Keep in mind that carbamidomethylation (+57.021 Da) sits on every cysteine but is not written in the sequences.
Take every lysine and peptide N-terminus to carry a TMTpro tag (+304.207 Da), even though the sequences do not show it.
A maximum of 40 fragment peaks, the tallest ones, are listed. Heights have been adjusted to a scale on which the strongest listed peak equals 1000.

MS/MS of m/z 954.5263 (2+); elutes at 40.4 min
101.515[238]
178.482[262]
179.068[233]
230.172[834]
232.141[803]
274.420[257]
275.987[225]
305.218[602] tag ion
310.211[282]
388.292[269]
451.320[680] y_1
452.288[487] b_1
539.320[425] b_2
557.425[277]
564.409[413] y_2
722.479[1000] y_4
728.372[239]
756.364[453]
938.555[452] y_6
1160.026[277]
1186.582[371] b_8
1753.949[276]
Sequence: FSGCTLTDGTLK
Certainty: 99%
PTMs: only the fixed ones
Molecular formula: C71[13C]14H140N16[15N]4O26S
Matched intensity: 47%
Bond coverage: 6 of 11
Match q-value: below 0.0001
Protein: Vacuolar protein sorting-associated protein 53 homolog (Vps53, Q8CCB4)
Location: 362-373
Measured neutral mass: 1907.038 Da
Order not fixed by the main ion series: G3-L6, T7-D8, G9-T10

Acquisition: Species of origin: Mus musculus. Sample conditions: material: medial prefrontal cortex. Digestion protease: trypsin. Measured on Orbitrap Fusion Lumos.